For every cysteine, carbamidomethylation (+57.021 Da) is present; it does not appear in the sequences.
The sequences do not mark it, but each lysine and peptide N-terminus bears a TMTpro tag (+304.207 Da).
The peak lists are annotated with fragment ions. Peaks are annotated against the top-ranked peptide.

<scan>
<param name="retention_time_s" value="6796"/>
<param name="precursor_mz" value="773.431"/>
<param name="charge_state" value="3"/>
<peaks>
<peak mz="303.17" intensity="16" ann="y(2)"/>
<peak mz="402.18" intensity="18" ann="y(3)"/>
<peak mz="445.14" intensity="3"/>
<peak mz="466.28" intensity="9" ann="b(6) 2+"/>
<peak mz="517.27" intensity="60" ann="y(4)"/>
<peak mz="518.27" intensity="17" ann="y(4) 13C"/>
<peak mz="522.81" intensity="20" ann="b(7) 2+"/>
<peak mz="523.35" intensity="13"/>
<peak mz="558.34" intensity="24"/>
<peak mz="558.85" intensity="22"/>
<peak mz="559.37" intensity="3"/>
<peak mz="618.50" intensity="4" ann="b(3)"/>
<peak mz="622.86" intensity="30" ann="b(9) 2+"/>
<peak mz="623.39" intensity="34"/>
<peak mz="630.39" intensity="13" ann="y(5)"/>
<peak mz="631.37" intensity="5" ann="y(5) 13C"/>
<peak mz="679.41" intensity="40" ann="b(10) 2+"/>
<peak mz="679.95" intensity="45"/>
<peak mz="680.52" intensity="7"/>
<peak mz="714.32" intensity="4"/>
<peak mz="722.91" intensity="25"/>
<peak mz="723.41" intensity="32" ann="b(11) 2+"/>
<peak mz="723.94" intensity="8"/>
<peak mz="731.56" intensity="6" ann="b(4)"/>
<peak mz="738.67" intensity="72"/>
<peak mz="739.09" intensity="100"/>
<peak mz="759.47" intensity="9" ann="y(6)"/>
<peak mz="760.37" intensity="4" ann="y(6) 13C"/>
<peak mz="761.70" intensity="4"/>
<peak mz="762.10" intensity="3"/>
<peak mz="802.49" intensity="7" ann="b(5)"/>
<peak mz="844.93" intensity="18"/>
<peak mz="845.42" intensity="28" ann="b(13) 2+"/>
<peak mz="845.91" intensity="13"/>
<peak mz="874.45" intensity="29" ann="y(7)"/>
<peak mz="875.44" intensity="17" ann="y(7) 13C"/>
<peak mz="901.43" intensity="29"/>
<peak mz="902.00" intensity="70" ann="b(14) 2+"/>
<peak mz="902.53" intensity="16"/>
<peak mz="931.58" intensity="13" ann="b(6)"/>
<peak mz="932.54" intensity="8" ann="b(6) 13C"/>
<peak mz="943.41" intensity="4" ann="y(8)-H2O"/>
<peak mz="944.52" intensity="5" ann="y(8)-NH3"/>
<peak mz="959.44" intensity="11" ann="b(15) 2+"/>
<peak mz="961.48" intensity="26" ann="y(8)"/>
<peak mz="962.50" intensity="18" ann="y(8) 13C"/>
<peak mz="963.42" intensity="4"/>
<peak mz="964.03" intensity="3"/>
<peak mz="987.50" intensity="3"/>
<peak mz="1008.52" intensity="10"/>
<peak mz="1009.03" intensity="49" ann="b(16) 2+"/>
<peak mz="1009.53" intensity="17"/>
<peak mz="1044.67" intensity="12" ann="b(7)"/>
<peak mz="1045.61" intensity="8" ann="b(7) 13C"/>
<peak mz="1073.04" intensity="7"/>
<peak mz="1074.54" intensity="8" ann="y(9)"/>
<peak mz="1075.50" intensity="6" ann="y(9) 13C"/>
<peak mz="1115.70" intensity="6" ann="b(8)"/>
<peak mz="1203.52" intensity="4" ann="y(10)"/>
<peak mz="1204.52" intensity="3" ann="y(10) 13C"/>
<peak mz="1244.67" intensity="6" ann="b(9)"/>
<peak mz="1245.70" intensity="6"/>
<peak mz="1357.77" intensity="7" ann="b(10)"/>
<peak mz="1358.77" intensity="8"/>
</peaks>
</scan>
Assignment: LSLLAEIAELSDEIDVQR
Match confidence: 99%
PTMs: only the fixed ones; Species: Streptomyces formicae; Observed mass: 2317.271 Da

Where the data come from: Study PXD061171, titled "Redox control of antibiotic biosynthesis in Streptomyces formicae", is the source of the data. Taxonomy: Streptomyces formicae. Experimental condition: material: whole-cell biomass; medium: SFM agar; time: 5 days growth. Digestion was done with trypsin. The mass spectrometer used was Orbitrap Eclipse, with CID as the fragmentation method. Expect fragment mass errors of up to 0.5 m/z.